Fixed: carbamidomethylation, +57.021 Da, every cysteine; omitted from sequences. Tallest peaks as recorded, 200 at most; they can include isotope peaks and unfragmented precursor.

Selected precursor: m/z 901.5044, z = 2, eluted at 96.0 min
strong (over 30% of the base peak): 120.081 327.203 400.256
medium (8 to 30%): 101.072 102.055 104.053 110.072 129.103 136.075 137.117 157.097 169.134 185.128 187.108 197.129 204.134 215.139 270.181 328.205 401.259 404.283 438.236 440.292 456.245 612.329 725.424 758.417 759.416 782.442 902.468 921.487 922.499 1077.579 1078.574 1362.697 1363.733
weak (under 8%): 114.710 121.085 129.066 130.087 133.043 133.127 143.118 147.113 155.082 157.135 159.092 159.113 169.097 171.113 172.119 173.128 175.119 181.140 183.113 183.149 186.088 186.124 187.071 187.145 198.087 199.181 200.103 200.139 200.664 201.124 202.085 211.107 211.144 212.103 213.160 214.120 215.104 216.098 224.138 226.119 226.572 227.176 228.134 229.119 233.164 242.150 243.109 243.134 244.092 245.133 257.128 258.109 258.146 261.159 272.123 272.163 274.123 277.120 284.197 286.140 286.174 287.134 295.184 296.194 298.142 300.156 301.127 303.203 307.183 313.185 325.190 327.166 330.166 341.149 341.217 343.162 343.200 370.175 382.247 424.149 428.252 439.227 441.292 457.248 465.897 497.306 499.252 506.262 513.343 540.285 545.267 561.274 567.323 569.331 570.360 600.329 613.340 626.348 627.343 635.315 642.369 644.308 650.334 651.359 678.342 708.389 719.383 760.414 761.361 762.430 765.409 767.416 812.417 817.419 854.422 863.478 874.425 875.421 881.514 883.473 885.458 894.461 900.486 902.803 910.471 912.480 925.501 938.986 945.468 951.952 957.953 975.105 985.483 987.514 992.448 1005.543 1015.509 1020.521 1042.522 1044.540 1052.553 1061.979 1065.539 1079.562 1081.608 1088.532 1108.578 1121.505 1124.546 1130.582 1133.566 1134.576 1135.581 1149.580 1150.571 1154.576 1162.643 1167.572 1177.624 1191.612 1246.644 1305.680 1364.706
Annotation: Imm-M = 104.05 | a1 = 129.10 | y1-NH3 = 130.09 | Imm-Y = 136.08 | internal LG-CO = 143.12 | y1 = 147.11 | b1 = 157.10 | internal PV-CO = 169.13 | internal LG = 171.11 | internal IP-CO = 183.15 | y2-H2O = 186.12 | y2-NH3 = 187.11 | internal PV = 197.13 | internal DL-CO = 201.12 | y2 = 204.13 | internal IP = 211.14 | internal GLG = 228.13 | internal DL = 229.12 | b2 = 270.18 | internal LGL = 284.20 | internal LGD = 286.14 | y3-NH3 = 286.17 | y3 = 303.20 | b3 = 327.20 | b3 iso1 = 328.21 | internal LGLG = 341.22 | internal GLGD = 343.16 | y4-H2O = 382.25 | y4 = 400.26 | y4 iso1 = 401.26 | b4 = 440.29 | b4 iso1 = 441.29 | b5 = 497.31 | y5 = 513.34 | y6 = 570.36 | b6 = 612.33 | b7 = 725.42 | y8 = 758.42 | y8 iso1 = 759.42 | y8 iso2 = 760.41 | b8 = 782.44 | b9 = 881.51 | y9 = 921.49 | y11 = 1077.58 | y11 iso1 = 1078.57 | y13 = 1305.68 | y14 = 1362.70
Peptide matches:
#1 [+43.0058]-ILGLGDLGVYGMGIPVGK: highly likely, 90%
PTMs: carbamylation on the N-terminus
Elemental formula: C82H136N20O23S
Mass error: +7.5 ppm
Species: Homo sapiens

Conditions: This sample is of Homo sapiens origin. Experimental condition: extract: whole proteome; method: triplex SILAC (light/medium/heavy), basic reversed-phase fractionation, Q Exactive; silac mix: light DMSO, medium lenalidomide 1 uM, heavy lenalidomide 10 uM; fraction: 09. Enzyme: trypsin. Fragmentation method: HCD.